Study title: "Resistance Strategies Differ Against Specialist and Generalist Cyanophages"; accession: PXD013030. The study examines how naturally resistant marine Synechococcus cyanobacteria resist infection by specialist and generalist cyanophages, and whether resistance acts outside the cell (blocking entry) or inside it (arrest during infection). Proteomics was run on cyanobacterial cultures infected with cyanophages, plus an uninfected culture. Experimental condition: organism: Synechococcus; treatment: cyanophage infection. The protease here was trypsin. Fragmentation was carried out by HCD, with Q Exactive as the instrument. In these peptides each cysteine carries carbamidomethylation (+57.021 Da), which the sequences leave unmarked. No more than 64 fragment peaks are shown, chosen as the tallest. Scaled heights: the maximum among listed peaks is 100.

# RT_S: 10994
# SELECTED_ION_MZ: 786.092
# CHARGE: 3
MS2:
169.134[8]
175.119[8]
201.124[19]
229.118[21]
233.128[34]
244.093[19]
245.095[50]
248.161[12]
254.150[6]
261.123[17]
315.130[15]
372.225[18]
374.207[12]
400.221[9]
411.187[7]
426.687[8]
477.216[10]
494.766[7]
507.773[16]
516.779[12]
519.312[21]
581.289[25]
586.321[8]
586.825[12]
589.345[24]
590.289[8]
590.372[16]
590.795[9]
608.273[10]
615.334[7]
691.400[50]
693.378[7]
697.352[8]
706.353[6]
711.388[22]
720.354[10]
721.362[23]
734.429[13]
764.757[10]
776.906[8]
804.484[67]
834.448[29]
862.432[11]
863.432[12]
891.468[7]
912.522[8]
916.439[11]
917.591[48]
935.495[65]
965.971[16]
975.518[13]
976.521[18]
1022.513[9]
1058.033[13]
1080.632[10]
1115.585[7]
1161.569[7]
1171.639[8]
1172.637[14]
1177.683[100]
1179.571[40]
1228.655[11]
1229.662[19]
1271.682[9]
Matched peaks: none
Peptide: unknown
Precursor neutral mass: 2355.254 Da